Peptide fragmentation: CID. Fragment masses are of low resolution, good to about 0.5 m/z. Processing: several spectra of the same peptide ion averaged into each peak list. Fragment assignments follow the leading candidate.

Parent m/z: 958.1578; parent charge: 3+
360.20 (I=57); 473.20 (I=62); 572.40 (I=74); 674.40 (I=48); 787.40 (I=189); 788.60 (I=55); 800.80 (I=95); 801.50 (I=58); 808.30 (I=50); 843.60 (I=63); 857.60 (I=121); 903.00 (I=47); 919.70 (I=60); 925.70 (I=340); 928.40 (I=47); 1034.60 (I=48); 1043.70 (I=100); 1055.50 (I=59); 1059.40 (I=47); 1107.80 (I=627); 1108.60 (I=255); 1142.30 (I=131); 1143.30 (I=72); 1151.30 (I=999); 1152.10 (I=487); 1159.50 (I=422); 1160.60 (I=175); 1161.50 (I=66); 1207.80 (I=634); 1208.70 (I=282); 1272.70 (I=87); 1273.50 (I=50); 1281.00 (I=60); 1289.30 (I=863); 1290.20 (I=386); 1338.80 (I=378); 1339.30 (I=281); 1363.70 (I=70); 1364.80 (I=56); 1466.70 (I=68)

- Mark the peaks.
  674.40 → y(6)
787.40 → y(7) +I
1159.50 → y(10) +PC[Carbamidomethyl]D
1272.70 → y(11) +L
1466.70 → y(13) +GH
1107.80 → y(19) 2+
1151.30 → y(20) 2+ +S
1207.80 → y(21) 2+ +I
1289.30 → y(22) 2+ +Y
1338.80 → y(23) 2+ +V
572.40 → b(5)
800.80 → b(14) 2+
857.60 → b(15) 2+ +L
1043.70 → b(18) 2+ +PC[Carbamidomethyl]D
1363.70 → b(24) 2+
903.00 → y(16)-H2O 2+
1142.30 → y(20)-H2O 2+
1034.60 → b(18)-H2O 2+
788.60 → y(7) iso1
1273.50 → y(11) iso1

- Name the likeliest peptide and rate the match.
  VPVYISPFFQEVGHLPC[Carbamidomethyl]DIGLELDK
Confidence: 0.99